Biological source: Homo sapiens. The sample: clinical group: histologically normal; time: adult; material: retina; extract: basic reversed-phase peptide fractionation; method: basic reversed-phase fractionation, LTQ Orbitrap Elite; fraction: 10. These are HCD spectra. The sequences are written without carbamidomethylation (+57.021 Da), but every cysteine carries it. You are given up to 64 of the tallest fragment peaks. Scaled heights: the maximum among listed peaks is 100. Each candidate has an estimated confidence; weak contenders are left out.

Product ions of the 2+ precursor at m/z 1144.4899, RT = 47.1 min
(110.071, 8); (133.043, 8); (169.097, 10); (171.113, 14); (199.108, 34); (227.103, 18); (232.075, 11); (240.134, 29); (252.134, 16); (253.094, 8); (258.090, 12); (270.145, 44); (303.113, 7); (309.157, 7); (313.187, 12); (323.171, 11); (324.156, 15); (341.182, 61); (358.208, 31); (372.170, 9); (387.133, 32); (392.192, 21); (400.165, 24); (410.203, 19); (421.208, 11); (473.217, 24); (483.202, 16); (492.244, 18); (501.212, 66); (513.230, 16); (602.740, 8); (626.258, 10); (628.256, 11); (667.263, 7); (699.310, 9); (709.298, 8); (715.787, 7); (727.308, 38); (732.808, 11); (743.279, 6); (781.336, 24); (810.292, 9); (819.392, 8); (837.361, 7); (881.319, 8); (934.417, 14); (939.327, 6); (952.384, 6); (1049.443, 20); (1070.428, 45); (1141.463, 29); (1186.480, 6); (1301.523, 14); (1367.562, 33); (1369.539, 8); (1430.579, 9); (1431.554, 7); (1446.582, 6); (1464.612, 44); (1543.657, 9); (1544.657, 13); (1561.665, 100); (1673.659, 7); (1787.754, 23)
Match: TPAACPEPPPEAPTEDDHDEL (0.99)
PTMs: only the fixed ones
Chemical formula: C96H142N24O39S
Source protein: Glucosidase 2 subunit beta (PRKCSH, P14314)
Residues: 508-528
Taxon: Homo sapiens
Neutral mass: 2286.965 Da
Order not fixed by the main ion series: T1-P2, P6-E7, P10-E11, P13-E15, H18-L21
Fragment matches:
(110.071, 8) <immonium H>; (133.043, 8) <immonium C(cam)>; (169.097, 10) <internal-PA>; (171.113, 14) <a2>; (199.108, 34) <b2>; (227.103, 18) <internal-PE>; (232.075, 11) <internal-AC>; (240.134, 29) <internal-PAA>; (252.134, 16) <b3-H2O>; (253.094, 8) <internal-DH>; (258.090, 12) <internal-CP>; (270.145, 44) <b3>; (303.113, 7) <internal-AAC>; (309.157, 7) <?>; (313.187, 12) <a4>; (323.171, 11) <b4-H2O>; (324.156, 15) <internal-PEP>; (341.182, 61) <b4>; (358.208, 31) <?>; (372.170, 9) <?>; (387.133, 32) <internal-CPE>; (392.192, 21) <?>; (400.165, 24) <internal-PAAC>; (410.203, 19) <?>; (421.208, 11) <internal-PEPP>; (473.217, 24) <a5>; (483.202, 16) <b5-H2O>; (492.244, 18) <internal-PPPEA>; (501.212, 66) <b5>; (513.230, 16) <y4>; (602.740, 8) <?>; (626.258, 10) <internal-PAACPE>; (628.256, 11) <y5>; (667.263, 7) <?>; (699.310, 9) <a7>; (709.298, 8) <b7-H2O>; (715.787, 7) <?>; (727.308, 38) <b7>; (732.808, 11) <y13²⁺>; (743.279, 6) <y6>; (781.336, 24) <y14²⁺>; (810.292, 9) <?>; (819.392, 8) <?>; (837.361, 7) <?>; (881.319, 8) <?>; (934.417, 14) <?>; (939.327, 6) <?>; (952.384, 6) <?>; (1049.443, 20) <?>; (1070.428, 45) <y9>; (1141.463, 29) <y10>; (1186.480, 6) <?>; (1301.523, 14) <?>; (1367.562, 33) <y12>; (1369.539, 8) <?>; (1430.579, 9) <?>; (1431.554, 7) <?>; (1446.582, 6) <?>; (1464.612, 44) <y13>; (1543.657, 9) <y14-H2O>; (1544.657, 13) <y14-H2O isotope>; (1561.665, 100) <y14>; (1673.659, 7) <?>; (1787.754, 23) <y16>